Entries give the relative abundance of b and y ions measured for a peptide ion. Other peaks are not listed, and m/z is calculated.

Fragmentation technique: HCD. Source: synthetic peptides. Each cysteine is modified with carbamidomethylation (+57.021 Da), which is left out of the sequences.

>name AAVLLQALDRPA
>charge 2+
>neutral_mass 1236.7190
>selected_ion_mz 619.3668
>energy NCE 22
#m/z  rel. int.  ion
143.081  6  b2
187.108  93  y2
242.150  55  b3
343.209  23  y3
355.234  69  b4
385.711  5  y7++
442.253  6  y8++
458.236  51  y4
468.318  61  b5
498.795  19  y9++
526.317  46  b10++
548.330  24  y10++
571.320  54  y5
574.843  2  b11++
583.848  2  y11++
596.377  27  b6
642.357  73  y6
667.414  31  b7
770.416  100  y7
780.498  18  b8
883.500  62  y8
895.525  8  b9
996.584  27  y9
1051.626  74  b10
1095.652  3  y10

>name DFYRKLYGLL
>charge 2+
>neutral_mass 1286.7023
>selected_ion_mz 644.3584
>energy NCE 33
#m/z  rel. int.  ion
132.102  66  y1
245.186  62  y2
263.103  35  b2
302.207  13  y3
412.227  25  b6++
465.271  15  y4
493.758  19  b7++
513.311  29  y8++
522.269  37  b8++
578.811  51  b9++
582.267  26  b4
586.845  100  y9++
706.450  7  y6
710.362  46  b5
823.446  72  b6
986.509  56  b7
1025.614  29  y8
1043.531  62  b8
1156.615  12  b9

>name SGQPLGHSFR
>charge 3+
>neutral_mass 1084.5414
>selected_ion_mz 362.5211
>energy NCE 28
#m/z  rel. int.  ion
145.061  35  b2
175.119  9  y1
273.119  9  b3
273.643  15  y4++
302.154  27  y5++
322.187  6  y2
358.696  25  y6++
407.222  87  y7++
409.219  34  y3
546.278  16  y4
603.300  100  y5
716.384  42  y6
813.437  16  y7

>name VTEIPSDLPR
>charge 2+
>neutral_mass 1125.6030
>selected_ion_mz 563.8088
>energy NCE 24
#m/z  rel. int.  ion
175.119  1  y1
201.123  14  b2
272.172  4  y2
330.166  28  b3
342.687  9  y6++
385.256  4  y3
399.229  3  y7++
443.250  15  b4
500.283  1  y4
514.275  3  y9++
587.315  3  y5
684.367  100  y6
797.452  9  y7
926.494  16  y8
1027.542  4  y9

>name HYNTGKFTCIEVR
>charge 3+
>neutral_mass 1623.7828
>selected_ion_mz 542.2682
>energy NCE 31
#m/z  rel. int.  ion
175.119  25  y1
274.187  59  y2
301.130  59  b2
338.676  6  y5++
351.172  3  b6++
389.200  7  y6++
403.230  27  y3
415.172  8  b3
424.706  25  b7++
462.734  6  y7++
475.230  14  b8++
516.220  9  b4
516.314  42  y4
526.781  9  y8++
573.242  35  b5
605.816  21  y10++
611.787  3  b10++
662.838  61  y11++
676.345  84  y5
701.337  31  b6
744.369  73  y12++
777.392  100  y6
848.405  3  b7
924.461  63  y7
1109.577  8  y9
1210.625  4  y10

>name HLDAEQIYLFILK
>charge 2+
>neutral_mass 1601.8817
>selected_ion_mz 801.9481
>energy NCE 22
#m/z  rel. int.  ion
147.113  9  y1
251.150  96  b2
260.197  21  y2
366.177  14  b3
373.281  10  y3
437.214  12  b4
485.735  3  b8++
520.349  13  y4
542.277  17  b9++
566.257  14  b5
615.811  25  b10++
633.433  4  y5
672.353  20  b11++
694.315  9  b6
728.895  6  b12++
733.419  7  y12++
796.497  15  y6
807.400  16  b7
909.581  9  y7
970.463  8  b8
1037.639  13  y8
1083.547  17  b9
1166.682  15  y9
1230.615  19  b10
1237.719  17  y10
1343.699  16  b11
1352.746  100  y11
1456.783  12  b12
1465.830  17  y12

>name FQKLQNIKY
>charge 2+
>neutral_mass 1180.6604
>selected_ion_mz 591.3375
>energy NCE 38
#m/z  rel. int.  ion
182.081  24  y1
276.134  80  b2
310.176  100  y2
404.229  15  b3
423.260  13  y3
517.313  43  b4
537.303  15  y4
645.372  12  b5
665.362  14  y5
759.415  25  b6
778.446  16  y6
872.499  8  b7
906.541  40  y7